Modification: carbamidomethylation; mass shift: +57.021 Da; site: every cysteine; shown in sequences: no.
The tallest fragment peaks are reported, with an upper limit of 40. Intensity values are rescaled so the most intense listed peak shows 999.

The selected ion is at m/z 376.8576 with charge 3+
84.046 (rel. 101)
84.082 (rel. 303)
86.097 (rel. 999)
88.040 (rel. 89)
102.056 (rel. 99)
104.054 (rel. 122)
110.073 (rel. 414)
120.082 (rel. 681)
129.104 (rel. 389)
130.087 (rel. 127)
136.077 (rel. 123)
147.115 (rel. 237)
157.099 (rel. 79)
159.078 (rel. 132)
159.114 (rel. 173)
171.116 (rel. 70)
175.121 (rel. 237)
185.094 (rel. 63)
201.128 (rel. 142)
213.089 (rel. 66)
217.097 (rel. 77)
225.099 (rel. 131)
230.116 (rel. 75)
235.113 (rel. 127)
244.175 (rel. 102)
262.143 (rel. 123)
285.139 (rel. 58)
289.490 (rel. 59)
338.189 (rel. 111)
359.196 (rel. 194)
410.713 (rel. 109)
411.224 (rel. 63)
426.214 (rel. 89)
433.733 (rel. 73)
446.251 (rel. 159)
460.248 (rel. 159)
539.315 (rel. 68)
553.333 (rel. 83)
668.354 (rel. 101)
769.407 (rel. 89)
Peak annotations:
86.097	Imm-L/I
120.082	Imm-F
110.073	Imm-H
175.121	y1
235.113	a2
668.354	y5
84.046	Imm-E-H2O
102.056	Imm-E
88.040	Imm-D
769.407	y6
433.733	y7(2+)
539.315	y4
213.089	int. DP
185.094	int. DP-CO
289.490	y7(3+)
Assignment: FDPTEIHNR
Estimated confidence: 90%
Not ruled out: n/a
Modified residues: none
Molecular formula: C49H73N15O16
Calculated monoisotopic mass: 1127.5360 Da
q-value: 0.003
Stretches of unproven order: F1-D2, I6-N8

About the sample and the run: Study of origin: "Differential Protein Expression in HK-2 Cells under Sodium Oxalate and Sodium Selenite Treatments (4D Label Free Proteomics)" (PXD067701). Species of origin: Homo sapiens. The sample: strain: HK-2; material: cells; treatment: sodium oxalate. The sample was digested using trypsin. Run on Q Exactive, fragmented with HCD.